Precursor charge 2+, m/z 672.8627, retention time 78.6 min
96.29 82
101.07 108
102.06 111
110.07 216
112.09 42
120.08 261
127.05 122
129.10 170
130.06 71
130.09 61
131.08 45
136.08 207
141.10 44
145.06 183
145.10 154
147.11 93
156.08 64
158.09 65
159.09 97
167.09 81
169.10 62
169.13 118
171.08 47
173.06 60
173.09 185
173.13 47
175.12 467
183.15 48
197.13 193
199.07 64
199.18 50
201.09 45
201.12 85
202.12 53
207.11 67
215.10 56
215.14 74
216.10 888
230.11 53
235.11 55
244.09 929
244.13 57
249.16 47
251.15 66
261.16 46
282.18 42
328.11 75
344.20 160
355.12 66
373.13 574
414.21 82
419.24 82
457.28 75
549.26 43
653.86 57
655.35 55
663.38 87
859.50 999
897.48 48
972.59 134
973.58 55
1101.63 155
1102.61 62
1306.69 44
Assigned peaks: 102.06: imm. E | 112.09: imm. R-NH3 | 120.08: imm. F | 145.06: a1 | 158.09: y1-NH3 | 169.13: internal PV-CO | 173.06: b1 | 173.09: internal AE-CO | 175.12: y1 | 197.13: internal PV | 201.09: internal AE | 216.10: a2 | 244.09: b2 | 261.16: internal FL | 344.20: internal PVF | 355.12: b3-H2O | 373.13: b3 | 457.28: internal IPVF | 663.38: y5 | 859.50: y7 | 972.59: y8 | 1101.63: y9
Sequence: [Carbamidomethyl]-DAEIPVFLLDR
Assignment confidence: 80%
Competing matches: D[Carbamidomethyl]AEIPVFLLDR 10%
From protein: Galactofuranose-binding protein YtfQ (ytfQ, P39325)

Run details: The sample under study is from Escherichia coli. Digestion of the proteins employed trypsin. MS/MS on Q Exactive, fragmentation by HCD.